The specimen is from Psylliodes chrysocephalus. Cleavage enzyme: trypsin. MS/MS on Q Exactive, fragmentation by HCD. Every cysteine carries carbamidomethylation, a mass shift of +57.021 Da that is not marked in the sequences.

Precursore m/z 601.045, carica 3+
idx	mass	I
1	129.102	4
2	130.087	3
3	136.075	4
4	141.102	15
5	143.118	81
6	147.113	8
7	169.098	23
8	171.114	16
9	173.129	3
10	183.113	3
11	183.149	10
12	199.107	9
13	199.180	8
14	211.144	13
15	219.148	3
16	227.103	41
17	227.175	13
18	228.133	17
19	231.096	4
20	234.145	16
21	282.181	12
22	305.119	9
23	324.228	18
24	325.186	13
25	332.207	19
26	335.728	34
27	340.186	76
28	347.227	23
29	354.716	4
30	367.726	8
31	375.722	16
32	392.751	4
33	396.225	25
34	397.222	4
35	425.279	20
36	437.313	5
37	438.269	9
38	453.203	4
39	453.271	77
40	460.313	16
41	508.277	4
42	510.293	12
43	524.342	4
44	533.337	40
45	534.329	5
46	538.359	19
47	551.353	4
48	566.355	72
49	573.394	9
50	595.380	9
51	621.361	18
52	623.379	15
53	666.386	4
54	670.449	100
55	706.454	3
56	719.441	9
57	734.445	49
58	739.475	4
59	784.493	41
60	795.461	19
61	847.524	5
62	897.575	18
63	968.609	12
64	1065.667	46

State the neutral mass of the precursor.
1800.113 Da = 3 × (m/z − 1.00728).

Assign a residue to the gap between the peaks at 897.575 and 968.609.
The spacing comes out at 71.034. That corresponds to alanine (A), residue mass 71.037.

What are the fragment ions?
147.11 y1 +K
234.15 y2 +S
347.23 y3 +L
460.31 y4 +I
573.39 y5 +L
670.45 y6 +P
335.73 y6++
784.49 y7 +N
392.75 y7++
897.58 y8 +L
968.61 y9 +A
1065.67 y10 +P
533.34 y10++
171.11 b2 +GI
510.29 b5 +PEL
623.38 b6 +L
129.10 y1-H2O
130.09 y1-NH3
143.12 a2
595.38 a6
141.10 internal PA-CO
169.10 internal PA
183.15 internal IP-CO
199.11 internal PE-CO
199.18 internal LL-CO
211.14 internal IP
227.10 internal PE
227.18 internal LL
228.13 internal LN
282.18 internal IPA
324.23 internal LIP
325.19 internal LNP
340.19 internal IPE
396.23 internal PALN
437.31 internal LLIP
438.27 internal LNPL
453.27 internal IPEL
524.34 internal PLILS
566.36 internal PELLI

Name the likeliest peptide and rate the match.
- GIPELLIPALNPLILSK | 99%

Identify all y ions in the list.
y1, y2, y3, y4, y5, y6, y7, y8, y9 and y10.